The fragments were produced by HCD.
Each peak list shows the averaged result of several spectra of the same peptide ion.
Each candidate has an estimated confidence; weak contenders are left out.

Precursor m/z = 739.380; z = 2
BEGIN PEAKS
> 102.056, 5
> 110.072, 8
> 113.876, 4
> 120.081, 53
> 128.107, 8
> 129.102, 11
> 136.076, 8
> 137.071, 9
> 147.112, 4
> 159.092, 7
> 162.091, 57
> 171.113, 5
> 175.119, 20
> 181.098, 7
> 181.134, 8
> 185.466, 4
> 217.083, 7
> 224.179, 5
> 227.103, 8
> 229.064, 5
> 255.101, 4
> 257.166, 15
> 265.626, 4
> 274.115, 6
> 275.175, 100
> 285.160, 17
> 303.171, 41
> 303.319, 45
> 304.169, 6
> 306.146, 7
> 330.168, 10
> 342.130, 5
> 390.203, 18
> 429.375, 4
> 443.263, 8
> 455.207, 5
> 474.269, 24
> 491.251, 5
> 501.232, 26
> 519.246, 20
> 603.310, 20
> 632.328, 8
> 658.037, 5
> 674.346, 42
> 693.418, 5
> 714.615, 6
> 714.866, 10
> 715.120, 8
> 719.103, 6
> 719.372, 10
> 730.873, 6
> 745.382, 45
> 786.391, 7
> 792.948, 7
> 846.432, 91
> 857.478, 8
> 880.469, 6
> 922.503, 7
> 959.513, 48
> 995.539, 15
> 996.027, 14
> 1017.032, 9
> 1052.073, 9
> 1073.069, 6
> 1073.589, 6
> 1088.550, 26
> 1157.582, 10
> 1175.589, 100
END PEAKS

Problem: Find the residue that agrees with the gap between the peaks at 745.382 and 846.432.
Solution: Here the gap is 101.050, a match for threonine (T) with its residue mass of 101.048.

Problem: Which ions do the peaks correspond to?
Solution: y1 +R 175.119, y4 +GLE 474.269, y5 +E 603.310, y6 +A 674.346, y7 +A 745.382, y8 +T 846.432, y9 +L 959.513, y10 +E 1088.550, y11 +S 1175.589, b2 +[Acetyl]-FL 303.171, b3 +S 390.203, b4 +E 519.246, b5 +L 632.328, y11-H2O 1157.582, b2-H2O 285.160, b4-H2O 501.232, a1 162.091, a2 275.175, a4 491.251, p-NH3++ 730.873, GL internal 171.113, SE internal 217.083, LSE internal 330.168, imm(E) 102.056, imm(F) 120.081, b2 isotope 304.169

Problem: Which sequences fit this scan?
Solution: [Acetyl]-FLSELTAAEGLER
Confidence: 0.99